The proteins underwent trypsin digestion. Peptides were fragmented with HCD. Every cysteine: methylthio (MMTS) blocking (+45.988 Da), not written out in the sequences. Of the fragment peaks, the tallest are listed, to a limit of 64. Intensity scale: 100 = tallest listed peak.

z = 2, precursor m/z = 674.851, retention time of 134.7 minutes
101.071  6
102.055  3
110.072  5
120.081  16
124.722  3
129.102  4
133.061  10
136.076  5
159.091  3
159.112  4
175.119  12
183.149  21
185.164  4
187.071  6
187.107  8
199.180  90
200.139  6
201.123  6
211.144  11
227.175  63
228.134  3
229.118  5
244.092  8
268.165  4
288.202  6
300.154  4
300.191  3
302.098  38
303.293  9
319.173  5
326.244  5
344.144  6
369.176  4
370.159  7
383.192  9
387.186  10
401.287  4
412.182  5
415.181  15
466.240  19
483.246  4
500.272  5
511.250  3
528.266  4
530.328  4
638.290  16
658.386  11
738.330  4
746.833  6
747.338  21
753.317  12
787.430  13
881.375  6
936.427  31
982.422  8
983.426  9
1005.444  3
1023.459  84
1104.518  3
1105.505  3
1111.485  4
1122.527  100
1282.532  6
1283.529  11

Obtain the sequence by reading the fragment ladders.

The precursor ion (m/z 674.851, charge 2+) has a neutral mass of 1347.687 Da.

y ladder, read from the C-terminal end, beginning with water plus a proton (19.018):
y1 175.119: +156.101 = R
y2 288.202: +113.083 = L/I
y3 401.287: +113.085 = L/I
y4 530.328: +129.041 = E
y5 658.386: +128.058 = Q
y6 787.430: +129.044 = E
y7 936.427: +148.997 = C(+45.99)
y8 1023.459: +87.032 = S
y9 1122.527: +99.068 = V
Intact peptide (MH+) less the final y ion: 226.17 = a mass that would fit L/I + L/I

Take a proton (1.007) as the start and read the b series from the N-terminus:
b2 227.175: +226.168 = a mass that would fit L/I + L/I
b3 326.244: +99.069 = V

These steps get as far as (226.168 Da)VSCEQELLR, leaving the gaps open. L stands for leucine or isoleucine, which have the same mass.

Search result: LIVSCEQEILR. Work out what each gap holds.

- LI: calculated 226.168, observed 226.168
Calculated mass 1347.689 Da; observed 1347.687 Da.

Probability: 0.99
Annotated peaks: [(1122.527, "y9"), (199.180, "a2"), (1023.459, "y8"), (227.175, "b2"), (936.427, "y7"), (787.430, "y6"), (175.119, "y1"), (658.386, "y5"), (187.107, "VS internal"), (288.202, "y2"), (101.071, "imm Q"), (326.244, "b3"), (401.287, "y3"), (530.328, "y4"), (159.112, "VS-CO internal"), (300.191, "IVS internal"), (1105.505, "y9-NH3"), (1104.518, "y9-H2O"), (102.055, "imm E"), (1005.444, "y8-H2O")]